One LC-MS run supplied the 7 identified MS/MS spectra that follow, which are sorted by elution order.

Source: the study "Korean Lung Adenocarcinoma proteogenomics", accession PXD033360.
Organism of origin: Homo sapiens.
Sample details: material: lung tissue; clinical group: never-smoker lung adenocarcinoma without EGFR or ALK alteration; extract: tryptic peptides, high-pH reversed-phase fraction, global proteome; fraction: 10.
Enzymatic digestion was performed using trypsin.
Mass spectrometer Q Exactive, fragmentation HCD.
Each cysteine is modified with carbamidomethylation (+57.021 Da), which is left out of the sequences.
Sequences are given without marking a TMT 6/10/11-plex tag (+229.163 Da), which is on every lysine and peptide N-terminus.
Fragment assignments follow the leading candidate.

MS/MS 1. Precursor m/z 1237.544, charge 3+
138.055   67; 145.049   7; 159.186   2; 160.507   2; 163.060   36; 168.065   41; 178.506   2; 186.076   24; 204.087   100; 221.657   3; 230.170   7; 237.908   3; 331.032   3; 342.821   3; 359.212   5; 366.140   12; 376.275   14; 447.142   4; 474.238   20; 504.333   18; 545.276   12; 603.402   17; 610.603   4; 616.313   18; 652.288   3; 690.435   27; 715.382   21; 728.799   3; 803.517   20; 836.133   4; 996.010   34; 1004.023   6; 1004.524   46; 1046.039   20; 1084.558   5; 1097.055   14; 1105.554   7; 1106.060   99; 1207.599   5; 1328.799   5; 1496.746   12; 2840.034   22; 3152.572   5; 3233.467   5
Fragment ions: 138.055 HexNAc fragment oxonium; 168.065 HexNAc-2H2O oxonium; 186.076 HexNAc-H2O oxonium; 204.087 HexNAc oxonium; 230.170 tag ion; 359.212 b1; 366.140 HexHexNAc oxonium; 376.275 y1; 474.238 b2; 504.333 y2; 545.276 b3; 603.402 y3; 616.313 b4; 690.435 y4; 715.382 b5; 803.517 y5; 1004.524 Y0^2; 1106.060 Y1^2; 1207.599 Y2^2
Leading candidate: EDAAVN[Glycan:HexNAc2Hex8]CTDISVQK (good, 90%)
Molecular formula: C142[13C]8H250N22[15N]2O80S
Intensity explained: 73%

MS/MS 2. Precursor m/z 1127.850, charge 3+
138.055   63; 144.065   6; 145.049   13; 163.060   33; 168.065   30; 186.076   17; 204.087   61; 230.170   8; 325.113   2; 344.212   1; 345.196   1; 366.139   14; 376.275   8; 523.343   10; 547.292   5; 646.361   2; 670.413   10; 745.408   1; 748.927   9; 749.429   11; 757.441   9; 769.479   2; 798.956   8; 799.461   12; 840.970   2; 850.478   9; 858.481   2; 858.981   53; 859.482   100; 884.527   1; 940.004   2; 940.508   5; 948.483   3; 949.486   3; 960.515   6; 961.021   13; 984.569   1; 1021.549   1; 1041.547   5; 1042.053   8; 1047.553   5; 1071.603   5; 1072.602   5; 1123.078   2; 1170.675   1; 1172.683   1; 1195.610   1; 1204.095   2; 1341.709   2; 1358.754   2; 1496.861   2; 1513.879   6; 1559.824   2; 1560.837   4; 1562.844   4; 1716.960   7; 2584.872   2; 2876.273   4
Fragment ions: 138.055 HexNAc fragment oxonium; 144.065 HexNAc fragment oxonium; 168.065 HexNAc-2H2O oxonium; 186.076 HexNAc-H2O oxonium; 204.087 HexNAc oxonium; 230.170 tag ion; 344.212 b1; 366.139 HexHexNAc oxonium; 376.275 y1; 523.343 y2; 670.413 y3; 745.408 b5; 757.441 Y0^2; 769.479 y4; 858.981 Y1^2; 859.482 Y1^2 isotope; 960.515 Y2^2; 961.021 Y2^2 isotope; 984.569 y6; 1041.547 Y3^2; 1042.053 Y3^2 isotope; 1071.603 y7; 1072.602 y7 isotope; 1170.675 y8; 1513.879 Y0; 1716.960 Y1
Leading candidate: NVSTNVFFK carrying about 1867 Da of N-glycan of unsettled composition, taking the precursor as the M+1 isotope peak (good, 90%)

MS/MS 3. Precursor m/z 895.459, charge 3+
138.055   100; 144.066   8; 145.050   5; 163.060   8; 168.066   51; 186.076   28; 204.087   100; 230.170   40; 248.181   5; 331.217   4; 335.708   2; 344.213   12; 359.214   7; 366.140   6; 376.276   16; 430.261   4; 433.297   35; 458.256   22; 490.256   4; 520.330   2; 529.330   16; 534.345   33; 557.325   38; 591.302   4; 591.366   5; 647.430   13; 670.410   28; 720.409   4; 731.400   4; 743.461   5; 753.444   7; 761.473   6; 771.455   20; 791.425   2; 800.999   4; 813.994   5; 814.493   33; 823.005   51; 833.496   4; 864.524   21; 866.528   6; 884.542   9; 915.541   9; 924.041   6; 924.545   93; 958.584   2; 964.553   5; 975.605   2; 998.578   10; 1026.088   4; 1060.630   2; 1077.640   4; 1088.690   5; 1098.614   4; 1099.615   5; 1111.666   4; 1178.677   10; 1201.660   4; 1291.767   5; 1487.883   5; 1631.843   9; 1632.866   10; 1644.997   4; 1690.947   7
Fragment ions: 138.055 HexNAc fragment oxonium; 144.066 HexNAc fragment oxonium; 168.066 HexNAc-2H2O oxonium; 186.076 HexNAc-H2O oxonium; 204.087 HexNAc oxonium; 230.170 tag ion; 344.213 b1; 366.140 HexHexNAc oxonium; 376.276 y1; 430.261 a2; 433.297 y2; 458.256 b2; 529.330 a3; 534.345 y3; 557.325 b3; 647.430 y4; 670.410 b4; 743.461 y5-18; 753.444 b5-18; 761.473 y5; 771.455 b5; 823.005 Y0^2; 866.528 b6-18; 884.542 b6; 924.545 Y1^2; 958.584 y7-17; 975.605 y7; 998.578 b7; 1026.088 Y2^2; 1088.690 y8; 1111.666 b8; 1644.997 Y0
Leading candidate: NNVITLNITGK, glycosylated (about 1038 Da of glycan, composition uncertain), taking the precursor as the M+1 isotope peak (good, 90%)

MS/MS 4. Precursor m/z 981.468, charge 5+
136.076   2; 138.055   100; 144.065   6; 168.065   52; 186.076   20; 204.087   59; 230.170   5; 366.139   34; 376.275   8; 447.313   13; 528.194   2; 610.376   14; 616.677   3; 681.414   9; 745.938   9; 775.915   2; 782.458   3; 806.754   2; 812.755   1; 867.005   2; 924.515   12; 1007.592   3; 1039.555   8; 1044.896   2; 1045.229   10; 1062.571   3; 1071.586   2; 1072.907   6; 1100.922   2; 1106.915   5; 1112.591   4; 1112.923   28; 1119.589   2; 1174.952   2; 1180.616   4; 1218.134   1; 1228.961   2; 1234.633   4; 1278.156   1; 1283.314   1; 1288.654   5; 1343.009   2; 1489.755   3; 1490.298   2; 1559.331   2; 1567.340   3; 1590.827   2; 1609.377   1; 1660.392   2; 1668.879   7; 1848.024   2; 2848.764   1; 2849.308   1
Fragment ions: 136.076 immonium Y; 138.055 HexNAc fragment oxonium; 144.065 HexNAc fragment oxonium; 168.065 HexNAc-2H2O oxonium; 186.076 HexNAc-H2O oxonium; 204.087 HexNAc oxonium; 230.170 tag ion; 366.139 HexHexNAc oxonium; 376.275 y1; 447.313 y2; 528.194 Hex2HexNAc oxonium; 610.376 y3; 616.677 b11^3; 681.414 y4; 745.938 b8^2; 782.458 y5; 867.005 b10^2; 924.515 b11^2; 1007.592 b4; 1045.229 Y0^3; 1062.571 b13^2; 1112.923 Y1^3; 1119.589 b14^2; 1180.616 Y2^3; 1218.134 b16-18^2; 1234.633 Y3^3; 1288.654 Y4^3; 1567.340 Y0^2; 1668.879 Y1^2; 1848.024 b11
Leading candidate: QKYELRVDLEDFENNTAYAK carrying about 1769 Da of N-glycan of unsettled composition, taking the precursor as the M+1 isotope peak (good, 90%)

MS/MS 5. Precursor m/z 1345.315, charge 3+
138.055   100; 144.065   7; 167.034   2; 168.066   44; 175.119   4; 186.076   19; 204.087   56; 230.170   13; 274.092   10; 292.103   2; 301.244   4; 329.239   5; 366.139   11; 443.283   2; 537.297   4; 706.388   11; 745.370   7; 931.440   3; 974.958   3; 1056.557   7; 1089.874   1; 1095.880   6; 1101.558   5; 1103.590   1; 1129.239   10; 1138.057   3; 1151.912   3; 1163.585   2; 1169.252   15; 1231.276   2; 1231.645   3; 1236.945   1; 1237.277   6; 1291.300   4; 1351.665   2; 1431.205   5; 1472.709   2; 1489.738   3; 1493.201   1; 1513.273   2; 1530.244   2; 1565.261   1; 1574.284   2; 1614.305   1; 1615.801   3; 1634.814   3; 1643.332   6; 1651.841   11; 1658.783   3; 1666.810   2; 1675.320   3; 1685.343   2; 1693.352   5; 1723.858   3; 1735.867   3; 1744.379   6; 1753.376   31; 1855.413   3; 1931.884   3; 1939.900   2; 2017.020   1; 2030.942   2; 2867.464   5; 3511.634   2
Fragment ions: 138.055 HexNAc fragment oxonium; 144.065 HexNAc fragment oxonium; 168.066 HexNAc-2H2O oxonium; 175.119 y1; 186.076 HexNAc-H2O oxonium; 204.087 HexNAc oxonium; 230.170 tag ion; 301.244 a1; 329.239 b1; 366.139 HexHexNAc oxonium; 443.283 b2; 537.297 y9^2; 706.388 y6; 745.370 y13^2; 931.440 y16^2; 974.958 y17^2; 1056.557 y9-17; 1101.558 Y0^3; 1138.057 y21^2; 1169.252 Y1^3; 1236.945 Y2^3; 1351.665 y24^2; 1472.709 y13-17; 1489.738 y13; 1651.841 Y0^2; 1658.783 y15-17; 1753.376 Y1^2; 1931.884 y17-17; 2030.942 y18-17
Leading candidate: VNGTWLQAGVVSWGEGCAQPNRPGIYTR plus an N-glycan near 730 Da; its composition is open, taking the precursor as the M+1 isotope peak (good, 90%)

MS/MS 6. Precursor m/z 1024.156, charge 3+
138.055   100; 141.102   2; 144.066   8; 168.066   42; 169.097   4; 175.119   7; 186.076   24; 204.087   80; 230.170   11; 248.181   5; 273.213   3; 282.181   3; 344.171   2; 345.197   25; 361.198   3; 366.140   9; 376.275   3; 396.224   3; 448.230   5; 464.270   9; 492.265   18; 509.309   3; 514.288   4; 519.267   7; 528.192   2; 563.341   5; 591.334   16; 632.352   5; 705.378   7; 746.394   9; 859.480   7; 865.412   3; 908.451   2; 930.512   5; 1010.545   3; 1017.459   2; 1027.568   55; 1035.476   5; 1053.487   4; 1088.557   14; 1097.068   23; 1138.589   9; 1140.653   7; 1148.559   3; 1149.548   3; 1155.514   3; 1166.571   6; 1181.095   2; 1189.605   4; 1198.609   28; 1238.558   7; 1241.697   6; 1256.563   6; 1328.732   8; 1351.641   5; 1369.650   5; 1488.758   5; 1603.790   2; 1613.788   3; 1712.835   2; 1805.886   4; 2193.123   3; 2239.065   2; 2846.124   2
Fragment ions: 138.055 HexNAc fragment oxonium; 141.102 internal PA-28; 144.066 HexNAc fragment oxonium; 168.066 HexNAc-2H2O oxonium; 169.097 internal PA; 175.119 y1; 186.076 HexNAc-H2O oxonium; 204.087 HexNAc oxonium; 230.170 tag ion; 282.181 internal LPA; 344.171 y2-17; 345.197 b1; 361.198 y2; 366.140 HexHexNAc oxonium; 396.224 internal PALN; 448.230 y3; 464.270 a2; 492.265 b2; 509.309 internal PALNL; 514.288 y9^2; 519.267 y4; 528.192 Hex2HexNAc oxonium; 563.341 a3; 591.334 b3; 632.352 y5; 705.378 b4; 746.394 y6; 859.480 y7; 865.412 b5; 930.512 y8; 1010.545 y9-17; 1027.568 y9; 1035.476 b7-18; 1053.487 b7; 1097.068 Y0^2; 1140.653 y10; 1148.559 b8-18; 1149.548 b8-17; 1166.571 b8; 1198.609 Y1^2; 1241.697 y11; 1328.732 y12; 1488.758 y13; 2193.123 Y0
Leading candidate: DFVNCSTLPALNLASWR carrying about 876 Da of N-glycan of unsettled composition, taking the precursor as the M+1 isotope peak (good, 90%)

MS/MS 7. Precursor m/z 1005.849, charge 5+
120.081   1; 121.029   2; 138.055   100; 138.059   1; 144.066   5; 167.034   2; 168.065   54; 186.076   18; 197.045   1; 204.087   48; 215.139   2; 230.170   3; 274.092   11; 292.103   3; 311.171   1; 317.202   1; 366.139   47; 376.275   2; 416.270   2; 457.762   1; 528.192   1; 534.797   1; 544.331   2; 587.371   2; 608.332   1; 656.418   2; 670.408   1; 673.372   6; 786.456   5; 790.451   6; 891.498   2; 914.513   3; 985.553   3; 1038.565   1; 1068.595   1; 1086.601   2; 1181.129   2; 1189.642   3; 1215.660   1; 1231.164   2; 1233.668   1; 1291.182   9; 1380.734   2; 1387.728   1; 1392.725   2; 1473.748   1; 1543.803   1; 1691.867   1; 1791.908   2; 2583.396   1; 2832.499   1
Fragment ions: 120.081 immonium F; 138.055 HexNAc fragment oxonium; 144.066 HexNAc fragment oxonium; 168.065 HexNAc-2H2O oxonium; 186.076 HexNAc-H2O oxonium; 204.087 HexNAc oxonium; 230.170 tag ion; 317.202 b1; 366.139 HexHexNAc oxonium; 376.275 y1; 416.270 b2; 528.192 Hex2HexNAc oxonium; 544.331 b3; 587.371 y3; 670.408 y4-18; 673.372 b4; 786.456 b5; 914.513 b6; 985.553 b7; 1068.595 b8-18; 1086.601 b8; 1189.642 Y0^2; 1215.660 b9-18; 1233.668 b9; 1291.182 Y1^2; 1380.734 b10; 1392.725 Y2^2; 1473.748 Y3^2; 1543.803 b11; 1791.908 b13
Leading candidate: SVQEIQATFFYFTPNK carrying about 2645 Da of N-glycan of unsettled composition, taking the precursor as the M+2 isotope peak (good, 90%)